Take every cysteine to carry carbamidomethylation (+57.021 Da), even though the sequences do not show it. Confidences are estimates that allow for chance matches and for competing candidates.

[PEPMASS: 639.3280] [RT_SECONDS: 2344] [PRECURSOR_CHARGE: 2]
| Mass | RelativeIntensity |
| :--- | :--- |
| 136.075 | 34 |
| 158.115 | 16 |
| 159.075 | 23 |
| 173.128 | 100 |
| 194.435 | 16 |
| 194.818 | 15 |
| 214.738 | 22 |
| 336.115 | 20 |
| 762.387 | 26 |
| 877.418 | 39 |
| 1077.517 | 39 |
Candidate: SISIDQQYAPR, probability 0.90
Modifications: none; Calculated mass: 1276.6412 Da; Share of listed intensity explained: 68%; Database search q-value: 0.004; Protein match: DUF541 domain-containing protein (GSPATT00020827001, A0DVV7); Measured neutral mass: 1276.641 Da
Fragment ions:
y6+ 762.387
y7+ 877.418
y9+ 1077.517
a2+ 173.128
immonium Y 136.075

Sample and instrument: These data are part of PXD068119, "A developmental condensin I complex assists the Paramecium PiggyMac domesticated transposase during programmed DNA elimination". Taxon: Paramecium tetraurelia. The digest was prepared with trypsin. Recorded on timsTOF Pro 2.